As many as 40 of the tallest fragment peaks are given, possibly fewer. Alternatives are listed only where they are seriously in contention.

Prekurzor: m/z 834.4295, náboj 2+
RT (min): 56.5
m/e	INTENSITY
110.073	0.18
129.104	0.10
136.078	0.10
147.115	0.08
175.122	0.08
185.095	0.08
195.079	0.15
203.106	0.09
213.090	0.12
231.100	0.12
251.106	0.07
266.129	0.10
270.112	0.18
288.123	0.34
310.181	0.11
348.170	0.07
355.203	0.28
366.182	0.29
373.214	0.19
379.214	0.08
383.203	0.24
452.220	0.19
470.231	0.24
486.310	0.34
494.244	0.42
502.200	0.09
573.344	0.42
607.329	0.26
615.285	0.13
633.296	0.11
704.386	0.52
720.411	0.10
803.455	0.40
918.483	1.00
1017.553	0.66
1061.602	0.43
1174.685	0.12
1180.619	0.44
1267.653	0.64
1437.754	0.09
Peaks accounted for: 175.122 (y1), 486.310 (y4), 573.344 (y5), 704.386 (y6), 803.455 (y7), 918.483 (y8), 1017.553 (y9), 1180.619 (y10), 1267.653 (y11), 1437.754 (y13), 231.100 (b2), 288.123 (b3), 213.090 (b2-H2O), 270.112 (b3-H2O), 470.231 (b5-H2O), 633.296 (b6-H2O), 203.106 (a2), 185.095 (SP internal), 251.106 (SY internal), 136.078 (Imm-Y)
Leading candidate: ETGLSYVDVMSPLTR (confidence 0.99)
Elemental formula: C72H118N18O25S | Calculated monoisotopic mass: 1666.8236 Da | Precursor error: +12.5 ppm | Explained intensity: 63% | Bond coverage: 11 of 14 | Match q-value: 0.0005 | Source protein: Putative pyruvate, phosphate dikinase regulatory protein (CKN69_09695, A0A7Z8G4J0) | Protein positions: 82-96 | Protein's organism: Carnobacterium divergens | Stretches of unproven order: E1-T2, P12-T14
Probable co-eluting peptide: DLHQIPEIGLLEYK, 2+, precursor 834.47. Ions: 147.115 (y1), 310.181 (y2), 366.182 (b3), 494.244 (b4), 607.329 (b5), 1061.602 (y9), 1174.685 (y10)

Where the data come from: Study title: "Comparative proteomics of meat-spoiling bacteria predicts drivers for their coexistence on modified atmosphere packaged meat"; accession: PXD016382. The sample: material: bacterial cells; medium: meat simulation medium; time: exponential growth phase. For digestion, trypsin was used. Instrument used: Q Exactive HF-X. Fragmentation used: HCD.